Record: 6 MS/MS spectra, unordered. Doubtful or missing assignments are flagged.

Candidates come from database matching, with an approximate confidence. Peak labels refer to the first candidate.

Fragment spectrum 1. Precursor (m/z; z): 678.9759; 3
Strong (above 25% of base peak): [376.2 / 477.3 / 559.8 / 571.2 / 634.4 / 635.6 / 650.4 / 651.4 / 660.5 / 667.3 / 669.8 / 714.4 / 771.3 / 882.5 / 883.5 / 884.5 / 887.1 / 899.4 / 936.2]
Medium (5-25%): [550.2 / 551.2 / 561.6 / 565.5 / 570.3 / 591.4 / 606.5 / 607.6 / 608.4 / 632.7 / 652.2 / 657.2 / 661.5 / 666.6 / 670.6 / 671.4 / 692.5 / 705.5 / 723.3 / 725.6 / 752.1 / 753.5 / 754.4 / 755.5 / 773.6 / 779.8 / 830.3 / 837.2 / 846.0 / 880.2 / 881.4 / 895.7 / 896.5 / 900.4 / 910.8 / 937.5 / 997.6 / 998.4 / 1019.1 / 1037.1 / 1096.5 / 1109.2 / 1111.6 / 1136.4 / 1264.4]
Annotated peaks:
376.2 y3
477.3 y4
550.2 y9^2
559.8 b11-18^2
608.4 y5
632.7 b12^2
692.5 y13^2
705.5 b13-18^2
714.4 b13^2
723.3 b6
771.3 y6
779.8 b14^2
830.3 b15^2
837.2 b8
881.4 y7-18
895.7 y16^2
899.4 y7
900.4 y7 isotope
Top hit: LMDEYAGGVTVQYMTNDK - confident, 99%
Modifications: none
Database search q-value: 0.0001
Neutral mass: 2033.906 Da

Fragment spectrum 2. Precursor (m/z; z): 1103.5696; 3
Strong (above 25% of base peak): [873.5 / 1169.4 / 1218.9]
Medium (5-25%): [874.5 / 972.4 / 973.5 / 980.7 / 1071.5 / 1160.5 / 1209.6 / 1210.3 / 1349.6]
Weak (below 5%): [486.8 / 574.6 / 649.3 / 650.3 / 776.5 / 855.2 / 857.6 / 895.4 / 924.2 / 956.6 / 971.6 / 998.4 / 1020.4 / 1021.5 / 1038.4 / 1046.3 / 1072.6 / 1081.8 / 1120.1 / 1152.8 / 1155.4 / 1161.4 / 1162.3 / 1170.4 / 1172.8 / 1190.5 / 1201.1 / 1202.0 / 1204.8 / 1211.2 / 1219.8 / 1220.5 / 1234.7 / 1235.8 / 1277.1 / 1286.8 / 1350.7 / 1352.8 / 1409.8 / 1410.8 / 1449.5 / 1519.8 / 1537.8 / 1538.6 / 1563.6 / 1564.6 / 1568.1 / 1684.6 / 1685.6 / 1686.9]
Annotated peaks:
873.5 y8 or y16^2
972.4 y9
973.5 y9 isotope
980.7 b18^2
1038.4 b19^2
1160.5 b21-18^2 or b21-17^2
1169.4 b21^2
1209.6 b22-18^2
1218.9 b22^2
1234.7 y11
1235.8 y11 isotope
1349.6 y12
1350.7 y12 isotope
1563.6 b14
1564.6 b14 isotope
Top hit: LHLPIIGIVDTNYNPEGIDYVVPGNDDSIR - confident, 99%
Modifications: none
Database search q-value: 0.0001
Neutral mass: 3307.687 Da

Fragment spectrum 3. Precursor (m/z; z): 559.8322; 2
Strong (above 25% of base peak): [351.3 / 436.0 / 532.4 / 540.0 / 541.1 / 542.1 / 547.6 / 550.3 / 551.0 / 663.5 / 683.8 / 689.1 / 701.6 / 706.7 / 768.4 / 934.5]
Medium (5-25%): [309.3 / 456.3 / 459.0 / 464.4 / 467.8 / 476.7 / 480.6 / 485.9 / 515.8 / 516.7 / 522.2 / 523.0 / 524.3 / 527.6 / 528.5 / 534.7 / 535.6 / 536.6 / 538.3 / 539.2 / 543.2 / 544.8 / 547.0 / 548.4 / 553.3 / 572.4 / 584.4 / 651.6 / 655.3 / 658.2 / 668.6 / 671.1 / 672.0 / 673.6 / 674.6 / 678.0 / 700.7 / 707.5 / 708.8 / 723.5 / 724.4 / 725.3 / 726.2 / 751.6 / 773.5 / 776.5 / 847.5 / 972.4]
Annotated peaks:
351.3 y3
456.3 b5
464.4 y4
551.0 parent-18^2
584.4 b6
655.3 b7
663.5 y6
768.4 b8
776.5 y7
847.5 y8
934.5 y9
Top hit: ALSALQALGFK - confident, 99%
Modifications: none
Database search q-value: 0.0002
Neutral mass: 1117.650 Da

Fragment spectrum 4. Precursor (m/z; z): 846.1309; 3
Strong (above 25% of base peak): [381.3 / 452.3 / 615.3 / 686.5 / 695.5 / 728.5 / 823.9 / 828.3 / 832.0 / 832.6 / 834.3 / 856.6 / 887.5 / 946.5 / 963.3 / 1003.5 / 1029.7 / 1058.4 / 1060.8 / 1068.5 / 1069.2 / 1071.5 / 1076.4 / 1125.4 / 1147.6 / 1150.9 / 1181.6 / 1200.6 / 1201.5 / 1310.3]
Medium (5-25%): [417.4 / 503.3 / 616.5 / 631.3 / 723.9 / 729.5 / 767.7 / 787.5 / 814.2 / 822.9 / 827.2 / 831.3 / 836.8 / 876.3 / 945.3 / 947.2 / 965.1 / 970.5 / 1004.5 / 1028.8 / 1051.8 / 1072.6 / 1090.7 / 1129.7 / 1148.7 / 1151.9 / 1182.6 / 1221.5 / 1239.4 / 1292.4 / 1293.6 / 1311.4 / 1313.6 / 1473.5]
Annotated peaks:
417.4 y3
503.3 b4
631.3 y5 or y11^2
695.5 b12^2
723.9 b13^2
767.7 b14^2
831.3 y15^2
856.6 y7
876.3 b7
1003.5 y8
1004.5 y8 isotope
1051.8 b19-18^2
1060.8 b19^2
1090.7 y9
1125.4 b20^2
1129.7 y10-18
1147.6 y10
1148.7 y10 isotope
1181.6 b21^2
Top hit: KFNLPLYPTTTIGSFPQTLEIR - confident, 99%
Modifications: none
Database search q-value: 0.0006
Neutral mass: 2535.371 Da

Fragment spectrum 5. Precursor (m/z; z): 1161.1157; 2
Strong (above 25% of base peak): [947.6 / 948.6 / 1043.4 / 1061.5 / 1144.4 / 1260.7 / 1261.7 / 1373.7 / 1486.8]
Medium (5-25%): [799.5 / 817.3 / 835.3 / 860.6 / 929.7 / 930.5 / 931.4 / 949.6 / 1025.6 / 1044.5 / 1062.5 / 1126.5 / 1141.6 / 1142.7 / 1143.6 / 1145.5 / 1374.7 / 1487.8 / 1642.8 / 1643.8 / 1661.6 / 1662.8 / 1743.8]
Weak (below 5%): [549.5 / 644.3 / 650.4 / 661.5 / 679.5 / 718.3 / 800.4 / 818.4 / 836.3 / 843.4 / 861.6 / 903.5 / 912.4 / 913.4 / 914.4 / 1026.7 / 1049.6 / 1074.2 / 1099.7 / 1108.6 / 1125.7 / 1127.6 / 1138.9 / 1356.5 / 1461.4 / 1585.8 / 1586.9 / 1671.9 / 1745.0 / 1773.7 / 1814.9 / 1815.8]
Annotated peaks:
549.5 y4
650.4 y5
718.3 b9-18
817.3 b10-18
818.4 b10-18 isotope
835.3 b10
836.3 b10 isotope
843.4 y7-17
860.6 y7
861.6 y7 isotope
930.5 b11-18 or y8-17
947.6 y8
948.6 y8 isotope
1043.4 b12-18
1061.5 b12
1074.2 y21^2
1141.6 y10-18
1142.7 y10-17
1143.6 y10-17 isotope
1144.4 b13-18
1145.5 b13-18 isotope
1260.7 y11
1261.7 y11 isotope
1373.7 y12
1486.8 y13
1487.8 y13 isotope
1585.8 y14
1586.9 y14 isotope
1642.8 y15
1671.9 b18
1743.8 y16
1745.0 y16 isotope
1814.9 y17
1815.8 y17 isotope
Top hit: SSGGAFATGVIITPDSPLTFLNR - confident, 99%
Modifications: none
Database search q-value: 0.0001
Neutral mass: 2320.217 Da

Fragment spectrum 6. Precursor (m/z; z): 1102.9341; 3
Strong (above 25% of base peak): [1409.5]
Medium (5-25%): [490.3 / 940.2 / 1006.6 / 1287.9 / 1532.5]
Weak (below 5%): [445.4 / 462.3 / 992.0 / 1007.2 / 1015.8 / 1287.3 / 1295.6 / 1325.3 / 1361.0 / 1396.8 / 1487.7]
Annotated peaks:
490.3 b5
940.2 y26^3
1006.6 y18^2
1015.8 y29^3
1295.6 b13
1325.3 y24^2
1409.5 y26^2
1487.7 y28^2
1532.5 b29^2
Top hit: VYAGVPAPTNLVIPPYHFVSDSLIQIGVDPK - possible, 60%
Neutral mass: 3305.780 Da

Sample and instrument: The study's record names Bathymodiolus thermophilus and Bathymodiolus azoricus. The proteins had been digested by trypsin. MS2 resolution: low (0.5 m/z tolerance).